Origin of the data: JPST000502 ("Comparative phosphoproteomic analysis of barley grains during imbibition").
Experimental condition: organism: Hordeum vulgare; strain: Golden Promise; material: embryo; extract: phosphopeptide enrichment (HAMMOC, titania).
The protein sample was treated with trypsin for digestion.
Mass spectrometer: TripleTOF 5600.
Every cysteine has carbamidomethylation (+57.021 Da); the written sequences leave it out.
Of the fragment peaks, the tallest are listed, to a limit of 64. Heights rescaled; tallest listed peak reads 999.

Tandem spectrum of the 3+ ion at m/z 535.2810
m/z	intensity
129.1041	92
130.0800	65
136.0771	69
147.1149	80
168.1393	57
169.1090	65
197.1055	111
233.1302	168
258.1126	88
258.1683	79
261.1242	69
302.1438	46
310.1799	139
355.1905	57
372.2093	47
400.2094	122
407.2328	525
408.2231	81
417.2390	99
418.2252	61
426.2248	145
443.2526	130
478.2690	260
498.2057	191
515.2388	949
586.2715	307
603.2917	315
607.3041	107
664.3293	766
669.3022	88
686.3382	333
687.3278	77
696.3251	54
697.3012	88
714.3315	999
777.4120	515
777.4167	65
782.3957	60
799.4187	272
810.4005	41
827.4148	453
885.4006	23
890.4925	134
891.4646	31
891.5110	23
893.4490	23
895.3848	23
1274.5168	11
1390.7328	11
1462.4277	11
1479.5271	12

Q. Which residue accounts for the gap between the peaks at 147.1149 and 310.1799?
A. The interval measures 163.0650 and matches tyrosine (Y), residue mass 163.0633.

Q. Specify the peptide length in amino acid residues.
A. Peptide length = 14 residues.

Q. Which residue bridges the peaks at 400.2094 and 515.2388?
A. The gap is 115.0294, which matches aspartate (D), residue mass 115.0269.

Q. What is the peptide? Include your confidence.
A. RGWDAQILGEAPYK, almost certain

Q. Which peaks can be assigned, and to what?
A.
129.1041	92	unknown
130.0800	65	unknown
136.0771	69	immonium Y
147.1149	80	y1
168.1393	57	unknown
169.1090	65	unknown
197.1055	111	b2-NH3
233.1302	168	int. PY-CO
258.1126	88	unknown
258.1683	79	unknown
261.1242	69	int. PY
302.1438	46	unknown
310.1799	139	y2
355.1905	57	unknown
372.2093	47	a3
400.2094	122	b3
407.2328	525	y3
408.2231	81	unknown
417.2390	99	unknown
418.2252	61	unknown
426.2248	145	unknown
443.2526	130	unknown
478.2690	260	y4
498.2057	191	b4-NH3
515.2388	949	b4
586.2715	307	b5
603.2917	315	unknown
607.3041	107	y5
664.3293	766	y6
669.3022	88	unknown
686.3382	333	a6
687.3278	77	y12-NH3++
696.3251	54	b6-H2O
697.3012	88	b6-NH3
714.3315	999	b6
777.4120	515	y7
777.4167	65	unknown
782.3957	60	unknown
799.4187	272	a7
810.4005	41	b7-NH3
827.4148	453	b7
885.4006	23	unknown
890.4925	134	y8
891.4646	31	unknown
891.5110	23	unknown
893.4490	23	unknown
895.3848	23	unknown
1274.5168	11	unknown
1390.7328	11	unknown
1462.4277	11	unknown
1479.5271	12	unknown

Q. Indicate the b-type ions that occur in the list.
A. b3, b4, b5, b6 and b7.

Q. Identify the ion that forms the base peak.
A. Identity of m/z 714.3315: b6 - the first 6 residues (RGWDAQ), charge 1+.

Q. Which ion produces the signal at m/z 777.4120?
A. The annotation at m/z 777.4120 is y7, which stands for the last 7 residues (LGEAPYK), charge 1+.